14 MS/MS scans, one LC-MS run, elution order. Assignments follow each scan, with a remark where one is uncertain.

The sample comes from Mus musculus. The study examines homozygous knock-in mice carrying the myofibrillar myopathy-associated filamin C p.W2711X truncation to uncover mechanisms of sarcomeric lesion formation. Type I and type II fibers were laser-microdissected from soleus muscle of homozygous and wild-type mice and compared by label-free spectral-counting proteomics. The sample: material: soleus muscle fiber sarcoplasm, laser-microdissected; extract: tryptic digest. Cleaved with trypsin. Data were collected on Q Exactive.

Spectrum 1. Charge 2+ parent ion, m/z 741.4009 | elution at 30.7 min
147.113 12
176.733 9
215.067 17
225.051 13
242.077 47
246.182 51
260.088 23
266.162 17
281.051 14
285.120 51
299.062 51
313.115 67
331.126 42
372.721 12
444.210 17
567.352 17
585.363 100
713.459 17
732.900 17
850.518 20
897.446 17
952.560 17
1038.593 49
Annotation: 147.113 y1 +K | 246.182 y2 +V | 585.363 y5 +PIE | 713.459 y6 +K | 850.518 y7 +H | 1038.593 y9 +ST | 260.088 b2 +(+57.02)-DS | 331.126 b3 +A | 444.210 b4 +L | 897.446 b8 | 567.352 y5-18 | 242.077 b2-18 | 313.115 b3-18 | 266.162 int HK
Potential peptides:
1. (+57.02)-DSALSTHKPIEVK | leaning, 75%

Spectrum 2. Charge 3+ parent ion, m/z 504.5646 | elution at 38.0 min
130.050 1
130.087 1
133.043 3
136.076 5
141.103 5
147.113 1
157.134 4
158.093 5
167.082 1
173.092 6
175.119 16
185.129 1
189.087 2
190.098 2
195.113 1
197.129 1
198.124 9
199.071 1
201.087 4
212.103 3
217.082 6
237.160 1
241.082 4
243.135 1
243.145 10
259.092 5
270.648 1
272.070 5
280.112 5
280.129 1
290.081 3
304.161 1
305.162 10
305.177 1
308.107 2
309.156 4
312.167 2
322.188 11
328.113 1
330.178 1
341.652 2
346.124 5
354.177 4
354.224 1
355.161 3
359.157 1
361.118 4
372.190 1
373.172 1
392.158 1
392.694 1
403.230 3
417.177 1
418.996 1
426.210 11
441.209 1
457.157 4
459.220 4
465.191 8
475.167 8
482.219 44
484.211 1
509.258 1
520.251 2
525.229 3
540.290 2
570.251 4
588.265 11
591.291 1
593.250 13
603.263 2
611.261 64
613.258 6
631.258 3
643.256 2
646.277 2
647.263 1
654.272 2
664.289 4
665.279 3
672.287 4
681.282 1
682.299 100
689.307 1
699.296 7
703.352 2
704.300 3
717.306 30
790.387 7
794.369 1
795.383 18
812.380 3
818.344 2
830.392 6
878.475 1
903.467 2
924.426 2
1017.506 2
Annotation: 175.119 y1 +R | 322.188 y2 +F | 482.219 y3 +C(+57.02) | 611.261 y4 +E | 682.299 y5 +A | 341.652 y5^2+ | 795.383 y6 +L | 924.426 y7 +E | 243.145 b2 +(+57.02)-GK | 330.178 b3 +S | 459.220 b4 +E | 588.265 b5 +E | 717.306 b6 +E | 359.157 b6^2+ | 830.392 b7 +L | 158.093 y1-17 | 305.162 y2-17 | 465.191 y3-17 | 593.250 y4-18 | 664.289 y5-18 | 665.279 y5-17 | 312.167 b3-18 | 441.209 b4-18 | 570.251 b5-18 | 699.296 b6-18 | 812.380 b7-18 | 689.307 a6 | 157.134 int LA-28 | 173.092 int AE-28 | 185.129 int LA | 189.087 int SE-28 | 199.071 int SE-18 | 201.087 int AE | 217.082 int SE | 241.082 int EE-18 | 243.135 int EL | 259.092 int EE | 272.070 int EC(+57.02)-18 | 280.112 int C(+57.02)F-28 | 290.081 int EC(+57.02) | 308.107 int C(+57.02)F | 328.113 int SEE-18 | 346.124 int SEE | 361.118 int AEC(+57.02) | 475.167 int SEEE | 133.043 imm. C(cam)
Potential peptides:
1. (+57.02)-GKSEEELAEC(+57.02)FR | leaning, 70%

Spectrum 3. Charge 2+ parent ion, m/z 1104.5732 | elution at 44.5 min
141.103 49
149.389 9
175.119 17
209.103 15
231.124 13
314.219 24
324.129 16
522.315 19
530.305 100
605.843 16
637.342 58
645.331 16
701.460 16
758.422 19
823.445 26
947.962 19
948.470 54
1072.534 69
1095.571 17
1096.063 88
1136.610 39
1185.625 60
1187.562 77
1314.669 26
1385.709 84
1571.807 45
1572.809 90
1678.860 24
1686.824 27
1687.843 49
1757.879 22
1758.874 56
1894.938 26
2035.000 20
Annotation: 175.119 y1 +R | 530.305 y4 +NLQ | 645.331 y5 +D | 758.422 y6 +I | 1072.534 y9 +GEQ | 1185.625 y10 +L | 1314.669 y11 +E | 1385.709 y12 +A | 1571.807 y14 +SV | 1686.824 y15 +D | 1757.879 y16 +A | 1894.938 y17 +H | 947.962 y17^2+ | 314.219 b2 +(+57.02)-KK | 522.315 b4 +HA | 637.342 b5 +D | 823.445 b7 +SV | 1136.610 b10 +AEL | 1678.860 b15 | 1095.571 p-18^2+ | 1096.063 p-17^2+ | 209.103 int HA | 324.129 int HAD
Potential peptides:
1. (+57.02)-KKHADSVAELGEQIDNLQR | leaning, 65%

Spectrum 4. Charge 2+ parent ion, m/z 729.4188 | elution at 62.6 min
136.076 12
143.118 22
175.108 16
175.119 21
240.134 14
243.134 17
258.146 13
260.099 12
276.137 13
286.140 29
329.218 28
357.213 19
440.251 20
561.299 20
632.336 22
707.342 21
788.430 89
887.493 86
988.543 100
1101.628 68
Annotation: 175.119 y1 +R | 561.299 y5 | 632.336 y6 +A | 788.430 y7 +K(+27.99) | 887.493 y8 +V | 988.543 y9 +T | 1101.628 y10 +L | 258.146 b3 +LSG | 357.213 b4 +V | 240.134 b3-18 | 329.218 a4
Potential peptides:
1. LSGVLTVK(+27.99)AGDTIR | fairly confident, 90%
Modifications: formylation on K8

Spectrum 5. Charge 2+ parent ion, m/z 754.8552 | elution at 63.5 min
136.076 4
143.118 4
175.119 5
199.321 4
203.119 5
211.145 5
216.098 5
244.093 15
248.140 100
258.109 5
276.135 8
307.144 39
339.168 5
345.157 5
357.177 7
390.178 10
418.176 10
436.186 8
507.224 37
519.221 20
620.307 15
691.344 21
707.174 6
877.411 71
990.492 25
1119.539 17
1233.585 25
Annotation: 307.144 y2 +C(+57.02)K | 436.186 y3 +E | 507.224 y4 +A | 620.307 y5 +L | 691.344 y6 +A | 877.411 y8 +GE | 990.492 y9 +L | 1119.539 y10 +E | 1233.585 y11 +N | 276.135 b2 +(+57.02)-AF | 390.178 b3 +N | 519.221 b4 +E | 418.176 y3-18 | 248.140 a2 | 216.098 int NE-28 | 244.093 int NE | 258.109 int GEA | 339.168 int NEL-18 | 357.177 int NEL
Potential peptides:
1. (+57.02)-AFNELGEALAEC(+57.02)K | leaning, 70%

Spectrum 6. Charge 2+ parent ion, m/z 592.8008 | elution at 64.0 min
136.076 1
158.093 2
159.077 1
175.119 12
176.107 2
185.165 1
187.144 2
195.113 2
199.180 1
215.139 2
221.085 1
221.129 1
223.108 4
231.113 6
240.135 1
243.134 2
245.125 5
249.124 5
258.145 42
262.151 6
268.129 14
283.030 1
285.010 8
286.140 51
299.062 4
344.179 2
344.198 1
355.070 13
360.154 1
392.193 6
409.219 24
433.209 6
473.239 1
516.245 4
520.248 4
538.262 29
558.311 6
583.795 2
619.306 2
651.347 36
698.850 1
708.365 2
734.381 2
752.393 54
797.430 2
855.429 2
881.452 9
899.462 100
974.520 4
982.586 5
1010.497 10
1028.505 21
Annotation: 175.119 y1 +R | 262.151 y2 +S | 409.219 y3 +F | 538.262 y4 +E | 651.347 y5 +L | 752.393 y6 +T | 899.462 y7 +F | 1028.505 y8 +E | 286.140 b2 +K(+27.99)E | 433.209 b3 +F | 158.093 y1-17 | 245.125 y2-17 | 392.193 y3-17 | 520.248 y4-18 | 734.381 y6-18 | 881.452 y7-18 | 268.129 b2-18 | 516.245 b4-18 | 258.145 a2 | 583.795 p-18^2+ | 187.144 int TL-28 | 215.139 int TL | 221.129 int FT-28 | 231.113 int FT-18 | 243.134 int LE | 249.124 int FT | 344.179 int TLE
Potential peptides:
1. K(+27.99)EFTLEFSR | fairly confident, 85%
Modifications: formylation on K1

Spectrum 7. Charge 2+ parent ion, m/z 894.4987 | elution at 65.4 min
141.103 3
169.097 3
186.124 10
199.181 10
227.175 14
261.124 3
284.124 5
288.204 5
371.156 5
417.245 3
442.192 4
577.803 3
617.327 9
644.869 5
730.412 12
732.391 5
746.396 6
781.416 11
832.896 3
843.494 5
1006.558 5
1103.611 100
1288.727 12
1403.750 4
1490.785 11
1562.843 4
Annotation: 288.204 y2 +LR | 417.245 y3 +E | 617.327 y5 +AE | 730.412 y6 +L | 843.494 y7 +I | 1006.558 y8 +Y | 1103.611 y9 +P | 1288.727 y10 +K(+57.02) | 644.869 y10^2+ | 1403.750 y11 +D | 1490.785 y12 +S | 781.416 y13^2+ +A | 227.175 b2 +IL | 199.181 a2 | 261.124 int PY
Potential peptides:
1. ILASDK(+57.02)PYILAEELR | leaning, 75%

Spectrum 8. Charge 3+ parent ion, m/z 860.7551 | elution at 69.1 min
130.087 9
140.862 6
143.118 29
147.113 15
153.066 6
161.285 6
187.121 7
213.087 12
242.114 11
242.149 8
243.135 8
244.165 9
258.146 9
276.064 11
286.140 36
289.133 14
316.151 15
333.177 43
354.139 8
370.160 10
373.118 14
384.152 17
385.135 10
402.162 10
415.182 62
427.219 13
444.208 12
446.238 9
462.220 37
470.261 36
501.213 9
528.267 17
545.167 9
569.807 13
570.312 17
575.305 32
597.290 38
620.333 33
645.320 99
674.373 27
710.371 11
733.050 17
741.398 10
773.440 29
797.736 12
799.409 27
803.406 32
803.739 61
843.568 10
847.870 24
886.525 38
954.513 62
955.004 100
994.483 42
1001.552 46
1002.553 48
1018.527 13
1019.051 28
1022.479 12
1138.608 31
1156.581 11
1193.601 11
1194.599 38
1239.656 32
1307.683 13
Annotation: 147.113 y1 +K | 333.177 y3 +GE | 462.220 y4 +E | 575.305 y5 +I | 674.373 y6 +V | 773.440 y7 +V | 886.525 y8 +I | 1001.552 y9 +D | 1138.608 y10 +H | 569.807 y10^2+ | 1239.656 y11 +T | 620.333 y11^2+ | 741.398 y13^2+ +LE | 803.406 y21^3+ | 385.135 b3 +(+57.02)-DPD | 545.167 b4 +C(+57.02) | 847.870 b14^2+ | 130.087 y1-17 | 258.146 y2-18 | 316.151 y3-17 | 444.208 y4-18 | 994.483 b17-18^2+ | 242.114 a2 | 354.139 int THD | 373.118 int PDC(+57.02) | 427.219 int PTID | 501.213 int PDC(+57.02)K | 570.312 y10^2+ 13C | 803.739 y21^3+ 13C | 1002.553 y9 13C
Potential peptides:
1. (+57.02)-DPDC(+57.02)KPTIDLETHDIVVIEGEK | tentative, 55%
2. DPD(+57.02)C(+57.02)KPTIDLETHDIVVIEGEK | doubtful, 20%

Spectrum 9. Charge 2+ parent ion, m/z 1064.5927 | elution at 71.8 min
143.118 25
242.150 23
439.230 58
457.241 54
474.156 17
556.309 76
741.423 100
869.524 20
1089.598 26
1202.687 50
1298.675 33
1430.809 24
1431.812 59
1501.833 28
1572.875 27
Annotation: 741.423 y7 | 869.524 y8 +K | 1089.598 y10 +GY | 1202.687 y11 +L | 1430.809 y13 +LD | 1501.833 y14 +A | 1572.875 y15 +A | 242.150 b2 +(+57.02)-IA | 457.241 b4 +SQ | 556.309 b5 +V | 439.230 b4-18 | 143.118 a1
Potential peptides:
1. (+57.02)-IASQVAALDLGYKPGVEAIR | tentative, 40%

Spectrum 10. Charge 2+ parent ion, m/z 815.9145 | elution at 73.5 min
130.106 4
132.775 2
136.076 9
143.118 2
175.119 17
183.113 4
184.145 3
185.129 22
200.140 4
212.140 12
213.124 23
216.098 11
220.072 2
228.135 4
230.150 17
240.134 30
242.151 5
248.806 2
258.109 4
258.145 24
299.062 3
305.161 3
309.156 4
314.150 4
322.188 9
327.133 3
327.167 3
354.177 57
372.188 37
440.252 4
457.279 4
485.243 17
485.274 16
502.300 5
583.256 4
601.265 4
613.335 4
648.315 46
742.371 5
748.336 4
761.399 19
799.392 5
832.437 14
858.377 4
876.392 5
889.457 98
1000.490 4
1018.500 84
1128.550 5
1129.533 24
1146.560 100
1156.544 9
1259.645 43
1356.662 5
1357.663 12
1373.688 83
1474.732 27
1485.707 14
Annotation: 175.119 y1 +R | 322.188 y2 +F | 648.315 y4 +YY | 761.399 y5 +I | 832.437 y6 +A | 889.457 y7 +G | 1018.500 y8 +E | 1259.645 y10 +LQ | 1373.688 y11 +N | 1474.732 y12 +T | 258.145 b2 +(+57.02)-VT | 372.188 b3 +N | 485.274 b4 +L | 613.335 b5 +Q | 742.371 b6 +E | 799.392 b7 +G | 305.161 y2-17 | 1000.490 y8-18 | 1356.662 y11-17 | 240.134 b2-18 | 354.177 b3-18 | 230.150 a2 | 457.279 a4 | 185.129 int AI | 200.140 int NL-28 | 216.098 int TN | 228.135 int NL | 242.151 int LQ | 258.109 int QE | 327.133 int YY | 136.076 imm. Y
Potential peptides:
1. (+57.02)-VTNLQEGAIYYFR | fairly confident, 85%
Modifications: carbamidomethylation on the N-terminus

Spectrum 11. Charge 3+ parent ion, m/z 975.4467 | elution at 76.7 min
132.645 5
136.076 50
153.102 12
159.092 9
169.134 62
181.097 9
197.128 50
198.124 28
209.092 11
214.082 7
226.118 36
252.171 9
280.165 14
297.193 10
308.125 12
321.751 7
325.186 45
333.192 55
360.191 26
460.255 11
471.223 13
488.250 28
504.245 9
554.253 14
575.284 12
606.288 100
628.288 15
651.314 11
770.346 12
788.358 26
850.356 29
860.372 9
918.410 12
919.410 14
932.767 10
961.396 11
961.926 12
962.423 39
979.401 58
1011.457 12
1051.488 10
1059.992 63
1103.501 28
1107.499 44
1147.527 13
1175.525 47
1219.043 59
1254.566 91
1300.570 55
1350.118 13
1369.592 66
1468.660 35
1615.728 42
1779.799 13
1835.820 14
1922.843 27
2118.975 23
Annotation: 333.192 y2 +WK | 606.288 y5 +SGE | 850.356 y7 +ED | 979.401 y8 +E | 1107.499 y9 +K | 554.253 y9^2+ | 1254.566 y10 +F | 1369.592 y11 +D | 1468.660 y12 +V | 1615.728 y13 +F | 1835.820 y15 +GY | 918.410 y15^2+ | 1922.843 y16 +S | 961.926 y16^2+ | 1011.457 y17^2+ +V | 2118.975 y18 +P | 1059.992 y18^2+ | 1103.501 y19^2+ +S | 1175.525 y21^2+ +GS | 1219.043 y22^2+ +S | 1300.570 y23^2+ +Y | 1350.118 y24^2+ +V | 932.767 y25^3+ +P | 226.118 b2 +(+57.02)-AP | 325.186 b3 +V | 488.250 b4 +Y | 575.284 b5 +S | 961.396 y8-18 | 788.358 b8-18 | 198.124 a2 | 297.193 a3 | 460.255 a4 | 169.134 int PV-28 | 197.128 int PV | 308.125 int YSG | 360.191 int PVY | 504.245 int PVYSG | 651.314 int PVSGYF | 136.076 imm. Y | 159.092 imm. W
Potential peptides:
1. (+57.02)-APVYSGSSPVSGYFVDFKEEDSGEWK | tentative, 50%

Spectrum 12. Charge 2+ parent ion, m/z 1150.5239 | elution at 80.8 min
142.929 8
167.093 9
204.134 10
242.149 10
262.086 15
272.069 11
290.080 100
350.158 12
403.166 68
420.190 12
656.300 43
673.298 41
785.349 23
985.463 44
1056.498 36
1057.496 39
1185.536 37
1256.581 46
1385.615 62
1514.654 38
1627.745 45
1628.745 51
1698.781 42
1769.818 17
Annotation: 204.134 y2 +GK | 656.300 y5 +H(+57.02)EE | 785.349 y6 +E | 985.463 y8 +SL | 1056.498 y9 +A | 1185.536 y10 +E | 1256.581 y11 +A | 1385.615 y12 +E | 1514.654 y13 +E | 1627.745 y14 +L | 1698.781 y15 +A | 1769.818 y16 +A | 290.080 b2 +C(+57.02)E | 403.166 b3 +L | 673.298 b6 +QAA | 272.069 b2-18 | 262.086 a2 | 242.149 int LQ | 1057.496 y9 13C | 1628.745 y14 13C
Potential peptides:
1. C(+57.02)ELQAALEEAEASLEH(+57.02)EEGK | doubtful, 30%
2. C(+57.02)EIQAALEEAEASLEH(+57.02)EEGK | doubtful, 30%
3. C(+57.02)ELQAALEEAEASLEHEE(+57.02)GK | doubtful, 5%
4. C(+57.02)ELQAALEEAEASLEHE(+57.02)EGK | doubtful, 5%

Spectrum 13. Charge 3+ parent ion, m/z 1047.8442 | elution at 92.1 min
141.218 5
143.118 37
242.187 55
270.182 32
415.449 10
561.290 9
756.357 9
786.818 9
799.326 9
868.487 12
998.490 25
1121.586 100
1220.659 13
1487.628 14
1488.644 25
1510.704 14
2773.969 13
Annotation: 1121.586 y11 | 561.290 y11^2+ | 1220.659 y12 +V | 270.182 b2 +(+57.02)-LV | 868.487 b7 | 1510.704 b13 | 143.118 a1 | 242.187 a2
Potential peptides:
1. (+57.02)-LVIDDVRPEDEGDYTFVPDGYALSLSAK | doubtful, 35%

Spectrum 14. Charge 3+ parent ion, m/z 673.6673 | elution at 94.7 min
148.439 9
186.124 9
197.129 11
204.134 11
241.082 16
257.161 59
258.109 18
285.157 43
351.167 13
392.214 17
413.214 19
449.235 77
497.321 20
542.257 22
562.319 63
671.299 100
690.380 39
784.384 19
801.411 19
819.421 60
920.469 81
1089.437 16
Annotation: 204.134 y2 +GK | 392.214 y4 +ST | 449.235 y5 +G | 562.319 y6 +L | 690.380 y7 +Q | 819.421 y8 +E | 920.469 y9 +T | 285.157 b2 +(+57.02)-NL | 413.214 b3 +Q | 542.257 b4 +E | 671.299 b5 +E | 784.384 b6 +I | 186.124 y2-18 | 801.411 y8-18 | 257.161 a2 | 258.109 int QE
Potential peptides:
1. (+57.02)-NLQEEISDLTEQLGSTGK | leaning, 75%